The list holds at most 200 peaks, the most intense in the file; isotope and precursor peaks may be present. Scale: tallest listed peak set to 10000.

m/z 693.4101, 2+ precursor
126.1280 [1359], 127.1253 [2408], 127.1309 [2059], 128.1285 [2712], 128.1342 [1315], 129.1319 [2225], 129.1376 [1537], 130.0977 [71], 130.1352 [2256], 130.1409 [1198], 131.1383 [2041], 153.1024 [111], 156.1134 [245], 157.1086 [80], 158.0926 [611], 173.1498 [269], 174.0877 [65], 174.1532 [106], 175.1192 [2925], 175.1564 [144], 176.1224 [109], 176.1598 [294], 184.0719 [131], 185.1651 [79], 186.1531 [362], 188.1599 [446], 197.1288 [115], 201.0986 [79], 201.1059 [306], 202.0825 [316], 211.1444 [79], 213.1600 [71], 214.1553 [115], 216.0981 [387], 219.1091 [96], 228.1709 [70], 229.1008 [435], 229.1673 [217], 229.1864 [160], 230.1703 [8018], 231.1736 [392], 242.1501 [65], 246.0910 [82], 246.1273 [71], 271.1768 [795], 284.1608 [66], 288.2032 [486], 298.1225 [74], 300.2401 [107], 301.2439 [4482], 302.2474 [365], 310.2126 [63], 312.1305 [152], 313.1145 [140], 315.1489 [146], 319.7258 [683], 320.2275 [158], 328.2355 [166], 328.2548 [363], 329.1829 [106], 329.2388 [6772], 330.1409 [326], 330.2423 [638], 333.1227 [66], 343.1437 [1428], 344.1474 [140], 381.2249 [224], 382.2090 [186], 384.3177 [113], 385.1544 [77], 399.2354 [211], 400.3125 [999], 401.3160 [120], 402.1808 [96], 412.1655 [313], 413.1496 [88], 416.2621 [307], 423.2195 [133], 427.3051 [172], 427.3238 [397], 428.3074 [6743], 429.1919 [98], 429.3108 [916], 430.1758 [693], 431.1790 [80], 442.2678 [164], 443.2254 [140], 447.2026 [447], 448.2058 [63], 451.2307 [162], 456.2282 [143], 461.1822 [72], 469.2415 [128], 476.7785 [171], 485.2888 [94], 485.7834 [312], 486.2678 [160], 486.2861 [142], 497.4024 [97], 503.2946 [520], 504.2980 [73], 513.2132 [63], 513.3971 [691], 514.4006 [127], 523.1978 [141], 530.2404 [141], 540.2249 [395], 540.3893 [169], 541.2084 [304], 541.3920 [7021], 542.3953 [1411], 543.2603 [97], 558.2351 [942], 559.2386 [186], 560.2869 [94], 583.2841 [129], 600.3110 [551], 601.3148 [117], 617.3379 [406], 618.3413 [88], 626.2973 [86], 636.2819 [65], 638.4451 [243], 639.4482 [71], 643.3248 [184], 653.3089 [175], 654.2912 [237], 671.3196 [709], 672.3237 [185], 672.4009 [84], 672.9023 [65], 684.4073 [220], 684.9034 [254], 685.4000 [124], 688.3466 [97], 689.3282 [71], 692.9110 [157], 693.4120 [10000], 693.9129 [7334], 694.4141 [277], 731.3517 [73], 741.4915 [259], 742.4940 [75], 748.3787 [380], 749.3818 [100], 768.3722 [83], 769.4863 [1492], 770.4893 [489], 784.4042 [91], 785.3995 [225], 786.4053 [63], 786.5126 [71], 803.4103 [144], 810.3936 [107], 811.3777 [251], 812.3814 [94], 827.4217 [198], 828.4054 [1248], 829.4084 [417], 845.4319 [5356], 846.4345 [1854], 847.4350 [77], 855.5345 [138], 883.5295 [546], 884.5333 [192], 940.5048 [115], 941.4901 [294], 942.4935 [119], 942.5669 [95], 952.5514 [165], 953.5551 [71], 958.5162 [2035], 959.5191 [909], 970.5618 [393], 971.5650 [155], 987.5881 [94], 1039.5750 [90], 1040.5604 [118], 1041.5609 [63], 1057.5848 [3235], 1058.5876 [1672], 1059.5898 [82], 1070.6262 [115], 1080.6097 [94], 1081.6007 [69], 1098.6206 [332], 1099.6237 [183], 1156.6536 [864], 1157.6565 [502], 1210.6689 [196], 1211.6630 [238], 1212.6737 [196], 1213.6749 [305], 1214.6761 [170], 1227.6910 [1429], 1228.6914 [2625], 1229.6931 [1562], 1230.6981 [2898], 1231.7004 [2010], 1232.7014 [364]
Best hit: [TMT6plex]-VVLPMNSQIR [99%]
Modified residues: a TMT 6/10/11-plex tag on the N-terminus; Chemical formula: C58[13C]4H109N16[15N]O16S; Calculated monoisotopic mass: 1384.8063 Da; Bond coverage: 9 of 9; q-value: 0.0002; Measured neutral mass: 1384.806 Da; Residues whose order the peaks leave open: none
Matched peaks:
y1 175.1192
y2 288.2032
y3 416.2621
y4 503.2946
y5 617.3379
y6 748.3787
y7 845.4319
y7++ 423.2195
y8 958.5162
y9 1057.5848
b1 329.2388
b2 428.3074
b3 541.3920
b4 638.4451
b5 769.4863
b6 883.5295
b7 970.5618
b8 1098.6206
y1-H2O 157.1086
y1-NH3 158.0926
y2-NH3 271.1768
y3-NH3 399.2354
y4-H2O 485.2888
y4-NH3 486.2678
y5-NH3 600.3110
y6-NH3 731.3517
y7-H2O 827.4217
y7-NH3 828.4054
y8-H2O 940.5048
y8-NH3 941.4901
y9-H2O 1039.5750
y9-NH3 1040.5604
b7-H2O 952.5514
b8-H2O 1080.6097
a1 301.2439
a2 400.3125
a3 513.3971
a5 741.4915
a6 855.5345
a7 942.5669
a8 1070.6262
prec-H2O++ 684.4073
prec-NH3++ 684.9034
prec++ 693.4120
int. NS-CO 174.0877
int. NS-H2O 184.0719
int. VL-CO 185.1651
int. PM-CO 201.1059
int. NS 202.0825
int. LP 211.1444
int. VL 213.1600
int. QI-CO 214.1553
int. SQ 216.0981
int. PM 229.1008
int. QI 242.1501
int. MN 246.0910
int. VLP 310.2126
int. NSQ-H2O 312.1305
int. SQI 329.1829
int. NSQ 330.1409
int. MNS 333.1227
int. PMN 343.1437
int. PMNS 430.1758
int. NSQI 443.2254
int. LPMN 456.2282
int. MNSQ 461.1822
int. PMNSQ 558.2351
int. PMNSQI 671.3196
whole tag 230.1703
reporter ion 126.1280
reporter ion 127.1253
reporter ion 127.1309
reporter ion 128.1285
reporter ion 128.1342
reporter ion 129.1319
reporter ion 129.1376
reporter ion 130.1352
reporter ion 130.1409
reporter ion 131.1383
y1 iso1 176.1224
whole tag iso1 231.1736
a1 iso1 302.2474
b1 iso1 330.2423
int. PMN iso1 344.1474
a2 iso1 401.3160
b2 iso1 429.3108
int. PMNS iso1 431.1790
y4 iso1 504.2980
a3 iso1 514.4006
b3 iso1 542.3953
int. PMNSQ iso1 559.2386
y5-NH3 iso1 601.3148
y5 iso1 618.3413
b4 iso1 639.4482
int. PMNSQI iso1 672.3237
prec-NH3++ iso1 685.4000
prec++ iso1 693.9129
prec++ iso2 694.4141
a5 iso1 742.4940
y6 iso1 749.3818
b5 iso1 770.4893
y7-NH3 iso1 829.4084
y7 iso1 846.4345
y7 iso2 847.4350
b6 iso1 884.5333
y8-NH3 iso1 942.4935
b7-H2O iso1 953.5551
y8 iso1 959.5191
b7 iso1 971.5650
y9-NH3 iso1 1041.5609
y9 iso1 1058.5876
y9 iso2 1059.5898
b8 iso1 1099.6237

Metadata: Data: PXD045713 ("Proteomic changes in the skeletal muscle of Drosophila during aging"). Sample: Drosophila melanogaster. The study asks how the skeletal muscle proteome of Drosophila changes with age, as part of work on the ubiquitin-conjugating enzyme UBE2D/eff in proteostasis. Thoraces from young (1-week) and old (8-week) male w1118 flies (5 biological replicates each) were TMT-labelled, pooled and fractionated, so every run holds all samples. Experimental condition: run type: fraction series; strain: w1118; material: thorax (skeletal muscle), male; mixed conditions: age 1 week and 8 weeks; fraction: 8. Proteins were digested with trypsin. Instrument: Orbitrap Fusion; fragmentation: HCD.